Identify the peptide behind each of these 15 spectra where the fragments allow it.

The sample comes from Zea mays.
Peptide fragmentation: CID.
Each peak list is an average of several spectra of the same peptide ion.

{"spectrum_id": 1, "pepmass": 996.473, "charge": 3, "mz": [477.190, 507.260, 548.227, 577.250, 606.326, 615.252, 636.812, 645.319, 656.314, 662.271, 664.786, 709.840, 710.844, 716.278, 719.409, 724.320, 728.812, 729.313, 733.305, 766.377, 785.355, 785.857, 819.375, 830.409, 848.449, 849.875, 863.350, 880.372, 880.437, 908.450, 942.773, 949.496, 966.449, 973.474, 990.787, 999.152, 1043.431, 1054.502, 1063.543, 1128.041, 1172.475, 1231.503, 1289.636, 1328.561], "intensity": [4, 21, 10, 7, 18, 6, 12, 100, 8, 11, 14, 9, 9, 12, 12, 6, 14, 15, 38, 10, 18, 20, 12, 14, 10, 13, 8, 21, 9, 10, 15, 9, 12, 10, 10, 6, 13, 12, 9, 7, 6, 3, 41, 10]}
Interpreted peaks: 507.260 [y4], 606.326 [y5 +V], 719.409 [y6 +L], 848.449 [y7 +E], 949.496 [y8 +T], 1063.543 [y9 +N], 1289.636 [y11 +PE], 645.319 [y11²⁺], 709.840 [y12²⁺ +E], 766.377 [y13²⁺ +L], 830.409 [y14²⁺ +Q], 908.450 [y16²⁺ +GV], 1054.502 [y18²⁺ +YE], 1128.041 [y19²⁺ +F], 477.190 [b4], 548.227 [b5 +A], 662.271 [b6 +N], 733.305 [b7 +A], 880.372 [b8 +F], 1043.431 [b9 +Y], 1172.475 [b10 +E], 1328.561 [b12 +GV], 636.812 [y11-NH3²⁺], 716.278 [b7-NH3], 863.350 [b8-NH3], 990.787 [parent-NH3³⁺]
Best match: FEEAANAFYEGVQLEPENTELVNAFR - near certain
PTMs: none
Order taken from the database: F1-A4, G11-V12, P16-E17, N23-R26

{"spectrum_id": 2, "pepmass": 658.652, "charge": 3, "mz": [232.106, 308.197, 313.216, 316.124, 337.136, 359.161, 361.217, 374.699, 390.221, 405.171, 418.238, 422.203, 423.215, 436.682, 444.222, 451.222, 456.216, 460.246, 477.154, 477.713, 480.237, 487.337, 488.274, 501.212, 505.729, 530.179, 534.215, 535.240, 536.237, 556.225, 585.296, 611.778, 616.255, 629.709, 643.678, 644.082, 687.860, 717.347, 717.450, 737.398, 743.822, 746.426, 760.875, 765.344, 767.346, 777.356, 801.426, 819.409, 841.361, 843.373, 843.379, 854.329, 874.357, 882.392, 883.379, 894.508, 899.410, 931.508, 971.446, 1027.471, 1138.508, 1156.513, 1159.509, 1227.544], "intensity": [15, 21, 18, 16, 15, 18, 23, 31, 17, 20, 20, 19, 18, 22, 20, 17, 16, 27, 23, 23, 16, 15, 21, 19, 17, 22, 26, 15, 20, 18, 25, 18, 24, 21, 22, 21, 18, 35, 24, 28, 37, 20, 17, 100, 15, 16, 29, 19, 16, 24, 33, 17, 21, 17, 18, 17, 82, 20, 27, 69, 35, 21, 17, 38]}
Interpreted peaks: 585.296 [y4], 899.410 [y7 +GQE], 1027.471 [y9 +GA], 1156.513 [y10 +E], 1227.544 [y11 +A], 743.822 [y13²⁺ +C(+57.02)V], 488.274 [b5], 882.392 [y7-NH3], 505.729 [y9-NH3²⁺], 1138.508 [y10-H2O], 444.222 [internal ALVC(+57.02)]
Best match: GFALVC(+57.02)VAEGAGQEYFQK - very likely
PTMs: carbamidomethylation on C6
Order taken from the database: G1-V5, C6-V7, G10-A11, G12-E14, Y15-K18

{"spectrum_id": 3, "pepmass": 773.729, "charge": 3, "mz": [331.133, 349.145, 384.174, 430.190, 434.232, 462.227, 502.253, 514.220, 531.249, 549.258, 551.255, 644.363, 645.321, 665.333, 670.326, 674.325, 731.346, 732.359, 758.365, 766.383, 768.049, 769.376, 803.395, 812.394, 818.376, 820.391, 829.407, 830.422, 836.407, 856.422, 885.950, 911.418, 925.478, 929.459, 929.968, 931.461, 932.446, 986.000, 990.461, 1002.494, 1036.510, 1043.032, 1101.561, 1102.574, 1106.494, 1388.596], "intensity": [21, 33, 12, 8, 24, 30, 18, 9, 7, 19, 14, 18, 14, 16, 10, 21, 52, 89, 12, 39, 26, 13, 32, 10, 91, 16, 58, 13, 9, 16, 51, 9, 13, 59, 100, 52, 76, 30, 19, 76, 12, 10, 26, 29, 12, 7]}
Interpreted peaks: 674.325 [y6], 731.346 [y7 +G], 818.376 [y8 +S], 931.461 [y9 +L], 1002.494 [y10 +A], 1101.561 [y11 +V], 665.333 [y13²⁺ +DL], 829.407 [y16²⁺ +NDV], 885.950 [y17²⁺ +L], 929.459 [y18²⁺ +S], 986.000 [y19²⁺ +L], 1043.032 [y20²⁺ +N], 349.145 [b3 +FSN], 462.227 [b4 +L], 549.258 [b5 +S], 820.391 [y16-H2O²⁺], 331.133 [b3-H2O], 531.249 [b5-H2O], 758.365 [b7-H2O], 434.232 [a4], 430.190 [internal SLND], 929.968 [y18²⁺ isotope], 1102.574 [y11 isotope]
Best match: FSNLSLNDVDLVALSGGHTFGR - near certain
PTMs: none
Order taken from the database: F1-S2, N7-V9, D10-L11, G17-R22

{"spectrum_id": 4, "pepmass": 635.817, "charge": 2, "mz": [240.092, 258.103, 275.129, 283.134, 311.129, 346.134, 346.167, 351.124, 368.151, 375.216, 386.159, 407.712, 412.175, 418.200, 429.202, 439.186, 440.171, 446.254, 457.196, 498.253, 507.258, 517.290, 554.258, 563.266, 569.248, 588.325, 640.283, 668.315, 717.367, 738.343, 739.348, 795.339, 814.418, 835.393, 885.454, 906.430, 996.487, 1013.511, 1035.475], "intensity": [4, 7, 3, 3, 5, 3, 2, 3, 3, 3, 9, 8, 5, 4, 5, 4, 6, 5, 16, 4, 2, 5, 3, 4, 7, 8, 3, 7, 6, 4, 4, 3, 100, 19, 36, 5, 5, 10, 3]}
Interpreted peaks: 375.216 [y3 +EVK], 446.254 [y4 +A], 517.290 [y5 +A], 588.325 [y6 +A], 717.367 [y7 +E], 814.418 [y8 +P], 407.712 [y8²⁺], 885.454 [y9 +A], 1013.511 [y10 +Q], 507.258 [y10²⁺], 258.103 [b3 +GAE], 386.159 [b4 +Q], 457.196 [b5 +A], 996.487 [y10-NH3], 498.253 [y10-H2O²⁺], 563.266 [y11-NH3²⁺], 240.092 [b3-H2O], 368.151 [b4-H2O], 439.186 [b5-H2O], 440.171 [b5-NH3], 429.202 [a5], 569.248 [internal PEAAAE]
Best match: GAEQAPEAAAEVK - near certain
PTMs: none
Order taken from the database: G1-E3, E11-K13

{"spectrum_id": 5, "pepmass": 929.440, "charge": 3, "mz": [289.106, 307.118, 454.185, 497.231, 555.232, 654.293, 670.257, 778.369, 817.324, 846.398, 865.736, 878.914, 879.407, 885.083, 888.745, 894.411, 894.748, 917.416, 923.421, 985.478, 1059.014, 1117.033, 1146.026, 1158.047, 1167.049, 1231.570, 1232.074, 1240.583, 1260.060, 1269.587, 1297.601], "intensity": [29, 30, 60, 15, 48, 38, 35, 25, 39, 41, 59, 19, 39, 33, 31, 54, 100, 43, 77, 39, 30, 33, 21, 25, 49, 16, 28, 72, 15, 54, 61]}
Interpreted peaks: 307.118 [y4], 454.185 [y5 +F], 555.232 [y6 +T], 670.257 [y7 +D], 817.324 [y8 +F], 1260.060 [y23²⁺], 497.231 [b5], 654.293 [b12²⁺], 985.478 [b18²⁺], 1059.014 [b19²⁺ +F], 1167.049 [b21²⁺ +DT], 1240.583 [b22²⁺ +F], 1297.601 [b24²⁺ +GG], 289.106 [y4-H2O], 1158.047 [b21-H2O²⁺], 1231.570 [b22-H2O²⁺], 1232.074 [b22-NH3²⁺], 923.421 [parent-H2O³⁺]
Best match: GPLNN(+0.98)WATHLSDPLHTTIFDTFGGSS - toss-up; or GPLN(+0.98)NWATHLSDPLHTTIFDTFGGSS - toss-up
The fragments leave the site open.

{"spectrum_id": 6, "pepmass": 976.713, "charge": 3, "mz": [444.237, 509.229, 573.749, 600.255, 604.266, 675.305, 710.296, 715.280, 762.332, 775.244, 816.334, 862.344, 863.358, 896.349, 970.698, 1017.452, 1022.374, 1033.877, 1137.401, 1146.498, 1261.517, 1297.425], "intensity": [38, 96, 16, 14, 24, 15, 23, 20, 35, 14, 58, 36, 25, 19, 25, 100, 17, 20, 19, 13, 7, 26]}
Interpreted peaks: 444.237 [y4], 604.266 [y5 +C(+57.02)], 675.305 [y6 +A], 762.332 [y7 +S], 1017.452 [y10 +PGT], 509.229 [y10²⁺], 1146.498 [y11 +E], 573.749 [y11²⁺], 1261.517 [y12 +D], 710.296 [y14²⁺ +GT], 816.334 [y16²⁺ +PD], 896.349 [y17²⁺ +C(+57.02)], 1033.877 [y19²⁺ +C(+57.02)D], 600.255 [b5], 715.280 [b6 +D], 862.344 [b7 +F], 1022.374 [b8 +C(+57.02)], 1137.401 [b9 +D], 1297.425 [b10 +C(+57.02)], 970.698 [parent-H2O³⁺], 863.358 [b7 isotope]
Best match: EQLNDDFC(+57.02)DC(+57.02)PDGTDEPGTSAC(+57.02)PEAK - near certain
PTMs: carbamidomethylation on C8, carbamidomethylation on C10 and carbamidomethylation on C22
Order taken from the database: E1-D5, P11-D12, G13-T14, P17-T19, P23-K26

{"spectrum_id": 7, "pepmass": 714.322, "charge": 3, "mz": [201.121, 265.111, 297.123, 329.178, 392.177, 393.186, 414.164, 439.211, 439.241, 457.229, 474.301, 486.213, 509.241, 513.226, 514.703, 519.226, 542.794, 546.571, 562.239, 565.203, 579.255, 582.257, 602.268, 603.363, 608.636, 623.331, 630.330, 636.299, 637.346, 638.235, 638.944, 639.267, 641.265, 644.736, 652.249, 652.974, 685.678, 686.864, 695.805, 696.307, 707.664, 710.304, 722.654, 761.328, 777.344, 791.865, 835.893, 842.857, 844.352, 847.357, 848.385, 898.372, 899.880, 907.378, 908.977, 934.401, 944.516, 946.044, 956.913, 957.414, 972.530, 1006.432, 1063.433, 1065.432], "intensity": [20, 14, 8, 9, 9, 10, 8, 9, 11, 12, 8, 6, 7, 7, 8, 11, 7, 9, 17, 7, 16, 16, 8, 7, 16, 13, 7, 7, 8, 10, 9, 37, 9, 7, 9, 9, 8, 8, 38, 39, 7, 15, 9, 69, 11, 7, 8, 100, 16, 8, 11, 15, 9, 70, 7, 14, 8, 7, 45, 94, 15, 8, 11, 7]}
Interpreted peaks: 393.186 [y3 +SMR], 710.304 [y5 +MW], 847.357 [y6 +H], 934.401 [y7 +S], 1063.433 [y8 +E], 639.267 [y10²⁺ +DV], 695.805 [y11²⁺ +L], 761.328 [y12²⁺ +M], 842.857 [y13²⁺ +Y], 907.378 [y14²⁺ +E], 956.913 [y15²⁺ +V], 457.229 [b4], 562.239 [y4-NH3], 898.372 [y14-H2O²⁺], 439.211 [b4-H2O], 602.268 [b5-H2O], 201.121 [a2], 392.177 [internal VEY], 696.307 [y11²⁺ isotope], 957.414 [y15²⁺ isotope]
Best match: EVVEYMLDVESHMWSMR - near certain
PTMs: none
Order taken from the database: E1-V2, D8-V9, M13-W14, S15-R17

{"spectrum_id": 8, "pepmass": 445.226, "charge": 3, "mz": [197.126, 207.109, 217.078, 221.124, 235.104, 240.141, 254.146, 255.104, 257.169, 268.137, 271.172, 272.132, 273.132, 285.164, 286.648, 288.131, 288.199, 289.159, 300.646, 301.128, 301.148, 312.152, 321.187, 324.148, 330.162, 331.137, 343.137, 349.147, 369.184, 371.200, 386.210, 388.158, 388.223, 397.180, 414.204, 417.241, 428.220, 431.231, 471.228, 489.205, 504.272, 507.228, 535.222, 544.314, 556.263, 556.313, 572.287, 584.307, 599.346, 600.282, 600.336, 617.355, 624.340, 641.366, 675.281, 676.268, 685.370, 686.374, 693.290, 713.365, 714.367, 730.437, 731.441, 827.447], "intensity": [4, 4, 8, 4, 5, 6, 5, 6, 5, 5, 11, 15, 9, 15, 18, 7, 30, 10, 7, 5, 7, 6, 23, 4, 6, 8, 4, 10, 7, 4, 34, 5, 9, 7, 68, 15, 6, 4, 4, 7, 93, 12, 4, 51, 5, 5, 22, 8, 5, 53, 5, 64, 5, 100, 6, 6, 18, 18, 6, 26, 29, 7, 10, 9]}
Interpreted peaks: 289.159 [y2 +NR], 388.223 [y3 +V], 544.314 [y5 +VG], 641.366 [y6 +P], 321.187 [y6²⁺], 827.447 [y7 +W], 693.290 [b6], 272.132 [y2-NH3], 371.200 [y3-NH3], 428.220 [y4-NH3], 624.340 [y6-NH3], 288.131 [b3-H2O], 489.205 [b5-H2O], 675.281 [b6-H2O], 676.268 [b6-NH3], 254.146 [internal PVG], 331.137 [internal FSN-H2O], 349.147 [internal FSN], 388.158 [internal SNW], 535.222 [internal FSNW]
Best match: GTFSNWPVGVNR - very likely
PTMs: none
Order taken from the database: G1-N5, V8-G9, N11-R12

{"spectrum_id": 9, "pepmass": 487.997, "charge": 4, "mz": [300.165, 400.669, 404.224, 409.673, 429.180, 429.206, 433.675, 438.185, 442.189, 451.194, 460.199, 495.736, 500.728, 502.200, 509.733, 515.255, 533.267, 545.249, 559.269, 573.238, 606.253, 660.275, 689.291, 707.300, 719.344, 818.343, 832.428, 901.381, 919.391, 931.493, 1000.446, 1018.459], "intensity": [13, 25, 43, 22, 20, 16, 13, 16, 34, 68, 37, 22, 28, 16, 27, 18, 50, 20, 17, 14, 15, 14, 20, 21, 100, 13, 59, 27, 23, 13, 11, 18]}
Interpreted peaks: 404.224 [y3 +WAK], 533.267 [y4 +E], 719.344 [y5 +W], 832.428 [y6 +L], 931.493 [y7 +V], 545.249 [b6], 660.275 [b7 +D], 818.343 [b9 +GT], 409.673 [b9²⁺], 919.391 [b10 +T], 460.199 [b10²⁺], 1018.459 [b11 +V], 509.733 [b11²⁺], 559.269 [b12²⁺ +V], 515.255 [y4-H2O], 400.669 [b9-H2O²⁺], 901.381 [b10-H2O], 451.194 [b10-H2O²⁺], 1000.446 [b11-H2O], 500.728 [b11-H2O²⁺], 300.165 [internal LW], 429.206 [internal LWE], 502.200 [internal WEW], 573.238 [internal WEWA]
Best match: GHGGVHDGTTVVLWEWAK - near certain
PTMs: none
Order taken from the database: G1-H6, G8-T9, W16-K18

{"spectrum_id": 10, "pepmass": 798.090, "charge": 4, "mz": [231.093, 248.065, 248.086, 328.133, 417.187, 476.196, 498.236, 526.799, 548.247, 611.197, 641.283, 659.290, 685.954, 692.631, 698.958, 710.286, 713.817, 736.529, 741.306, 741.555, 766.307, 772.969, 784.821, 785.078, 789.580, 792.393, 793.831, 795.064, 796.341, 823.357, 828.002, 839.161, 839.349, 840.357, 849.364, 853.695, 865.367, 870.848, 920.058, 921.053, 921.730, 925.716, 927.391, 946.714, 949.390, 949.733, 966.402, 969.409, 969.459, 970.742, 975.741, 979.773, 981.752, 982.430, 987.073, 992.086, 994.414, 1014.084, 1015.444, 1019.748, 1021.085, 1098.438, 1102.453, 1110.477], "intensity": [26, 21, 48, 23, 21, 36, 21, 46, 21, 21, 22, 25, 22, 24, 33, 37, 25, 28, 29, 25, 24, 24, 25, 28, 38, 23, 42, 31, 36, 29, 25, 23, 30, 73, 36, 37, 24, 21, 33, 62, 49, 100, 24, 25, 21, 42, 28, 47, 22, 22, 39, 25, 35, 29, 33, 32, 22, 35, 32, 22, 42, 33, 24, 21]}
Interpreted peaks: 248.086 [y2 +DN], 840.357 [y6], 969.409 [y7 +E], 1098.438 [y8 +E], 987.073 [y24³⁺], 231.093 [b2 +ET], 1019.748 [b25³⁺], 476.196 [y7-H2O²⁺], 966.402 [b9-H2O], 548.247 [b10-NH3²⁺], 994.414 [b17-NH3²⁺], 1102.453 [b19-NH3²⁺], 793.831 [parent-NH3⁴⁺]
Best match: ETNANDPLEKYC(+57.02)KDNPDSEEC(+57.02)RIYDN - toss-up

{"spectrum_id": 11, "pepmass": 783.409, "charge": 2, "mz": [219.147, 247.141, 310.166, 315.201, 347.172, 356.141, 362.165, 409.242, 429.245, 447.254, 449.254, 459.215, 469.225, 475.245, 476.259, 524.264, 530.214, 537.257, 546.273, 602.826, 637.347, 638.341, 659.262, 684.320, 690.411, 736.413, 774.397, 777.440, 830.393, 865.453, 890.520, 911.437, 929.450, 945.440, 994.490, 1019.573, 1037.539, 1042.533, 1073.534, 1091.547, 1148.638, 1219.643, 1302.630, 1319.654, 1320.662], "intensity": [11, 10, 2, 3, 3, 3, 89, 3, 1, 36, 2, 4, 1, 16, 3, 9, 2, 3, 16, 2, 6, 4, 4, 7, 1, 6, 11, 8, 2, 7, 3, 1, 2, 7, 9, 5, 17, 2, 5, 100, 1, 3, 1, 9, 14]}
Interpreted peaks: 409.242 [y3 +VYK], 524.264 [y4 +D], 637.347 [y5 +I], 736.413 [y6 +V], 865.453 [y7 +E], 994.490 [y8 +E], 1091.547 [y9 +P], 546.273 [y9²⁺], 1319.654 [y11 +DI], 247.141 [b2 +FV], 362.165 [b3 +D], 475.245 [b4 +I], 929.450 [b8], 1042.533 [b9 +I], 1073.534 [y9-H2O], 1302.630 [y11-NH3], 911.437 [b8-H2O], 219.147 [a2], 447.254 [a4], 774.397 [parent-H2O²⁺], 356.141 [internal PEE], 469.225 [internal IPEE], 638.341 [y5 isotope], 1320.662 [y11 isotope]
Best match: FVDIPEEVIDVYK - near certain
PTMs: none
Order taken from the database: F1-V2, V11-K13

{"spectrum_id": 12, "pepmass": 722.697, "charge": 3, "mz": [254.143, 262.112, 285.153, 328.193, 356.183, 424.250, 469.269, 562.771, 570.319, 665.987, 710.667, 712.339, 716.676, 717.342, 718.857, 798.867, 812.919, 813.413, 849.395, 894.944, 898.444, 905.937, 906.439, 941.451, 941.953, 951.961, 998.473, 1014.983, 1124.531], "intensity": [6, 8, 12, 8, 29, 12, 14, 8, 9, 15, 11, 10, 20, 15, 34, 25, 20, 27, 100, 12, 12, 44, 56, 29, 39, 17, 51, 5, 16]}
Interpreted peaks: 898.444 [y8], 1124.531 [y10 +PE], 562.771 [y10²⁺], 718.857 [y13²⁺ +PSK], 798.867 [y14²⁺ +C(+57.02)], 849.395 [y15²⁺ +T], 905.937 [y16²⁺ +I], 941.451 [y17²⁺ +A], 998.473 [y18²⁺ +N], 665.987 [y18³⁺], 285.153 [b3 +GIN], 356.183 [b4 +A], 469.269 [b5 +I], 570.319 [b6 +T], 712.339 [b7-H2O], 328.193 [a4], 716.676 [parent-H2O³⁺], 906.439 [y16²⁺ isotope], 941.953 [y17²⁺ isotope]
Best match: GINAITC(+57.02)PSKPEGSMFVMVK - very likely
PTMs: carbamidomethylation on C7
Order taken from the database: G1-I2, P8-K10, P11-E12, G13-K20

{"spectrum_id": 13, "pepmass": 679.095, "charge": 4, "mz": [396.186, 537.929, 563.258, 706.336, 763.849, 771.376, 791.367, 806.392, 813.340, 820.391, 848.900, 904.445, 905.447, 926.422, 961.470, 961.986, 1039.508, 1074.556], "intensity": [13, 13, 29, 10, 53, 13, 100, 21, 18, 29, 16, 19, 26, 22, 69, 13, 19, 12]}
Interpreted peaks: 563.258 [y5], 791.367 [y7 +LD], 396.186 [y7²⁺], 904.445 [y8 +I], 961.470 [y9 +G], 1074.556 [y10 +I], 813.340 [b7], 926.422 [b8 +I], 1039.508 [b9 +L], 706.336 [b12²⁺ +KED], 763.849 [b13²⁺ +D], 820.391 [b14²⁺ +I], 905.447 [b16²⁺ +IG], 961.986 [b17²⁺ +I]
Best match: FNDADHLILKEDDIIGILDSDDVK - very likely
PTMs: none
Order taken from the database: F1-L7, K10-D12, L18-D19, S20-K24

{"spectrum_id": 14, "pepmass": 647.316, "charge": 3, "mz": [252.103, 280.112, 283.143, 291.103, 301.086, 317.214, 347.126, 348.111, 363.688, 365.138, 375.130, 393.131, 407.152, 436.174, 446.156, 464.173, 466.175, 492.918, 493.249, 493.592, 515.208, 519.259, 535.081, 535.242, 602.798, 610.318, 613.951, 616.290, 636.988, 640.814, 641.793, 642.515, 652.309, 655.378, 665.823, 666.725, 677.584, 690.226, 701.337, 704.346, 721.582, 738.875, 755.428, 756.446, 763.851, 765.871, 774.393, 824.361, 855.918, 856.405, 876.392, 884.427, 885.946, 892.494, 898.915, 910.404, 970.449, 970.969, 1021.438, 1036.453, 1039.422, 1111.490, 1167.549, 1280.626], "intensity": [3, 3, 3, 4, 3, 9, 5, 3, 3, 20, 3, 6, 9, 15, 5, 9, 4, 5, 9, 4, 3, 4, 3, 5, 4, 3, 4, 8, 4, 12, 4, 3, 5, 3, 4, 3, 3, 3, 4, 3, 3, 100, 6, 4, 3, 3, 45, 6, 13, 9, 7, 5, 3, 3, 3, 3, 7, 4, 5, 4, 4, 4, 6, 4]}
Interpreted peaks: 317.214 [y3 +AVK], 755.428 [y7], 892.494 [y8 +H], 1167.549 [y10 +DC(+57.02)], 1280.626 [y11 +L], 640.814 [y11²⁺], 738.875 [y13²⁺ +PV], 774.393 [y14²⁺ +A], 855.918 [y15²⁺ +Y], 884.427 [y16²⁺ +G], 393.131 [b4], 464.173 [b5 +A], 765.871 [y14-NH3²⁺], 375.130 [b4-H2O], 446.156 [b5-H2O], 365.138 [a4], 436.174 [a5], 970.449 [parent²⁺], 407.152 [internal N(+0.98)GYA], 856.405 [y15²⁺ isotope]
Best match: GN(+0.98)GYAPVLDC(+57.02)HTSHIAVK - near certain
PTMs: deamidation on N2 and carbamidomethylation on C10
Order taken from the database: G1-N2, P6-V7, D9-C10, T12-I15, A16-K18

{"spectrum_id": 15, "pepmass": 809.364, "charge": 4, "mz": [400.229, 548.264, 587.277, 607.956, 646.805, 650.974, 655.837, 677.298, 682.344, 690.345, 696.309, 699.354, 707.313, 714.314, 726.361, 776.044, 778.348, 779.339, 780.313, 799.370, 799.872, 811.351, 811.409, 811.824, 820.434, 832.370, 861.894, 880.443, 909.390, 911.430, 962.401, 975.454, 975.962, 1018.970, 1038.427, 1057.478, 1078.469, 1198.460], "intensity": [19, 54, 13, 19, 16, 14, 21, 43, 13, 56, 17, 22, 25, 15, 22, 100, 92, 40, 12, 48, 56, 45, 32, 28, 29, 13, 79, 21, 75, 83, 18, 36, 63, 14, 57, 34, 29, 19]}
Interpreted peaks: 548.264 [y5], 677.298 [y6 +E], 778.348 [y7 +T], 909.390 [y8 +M], 1038.427 [y9 +E], 1198.460 [y10 +C(+57.02)], 861.894 [b16²⁺], 911.430 [b17²⁺ +V], 607.956 [b17³⁺], 975.454 [b18²⁺ +Q], 1018.970 [b19²⁺ +S], 779.339 [y7 isotope], 975.962 [b18²⁺ isotope]
Best match: GLVSKPIEQASHMNDDVQSC(+57.02)EMTEEANSK - very likely
PTMs: carbamidomethylation on C20
Order taken from the database: G1-D16, E25-K29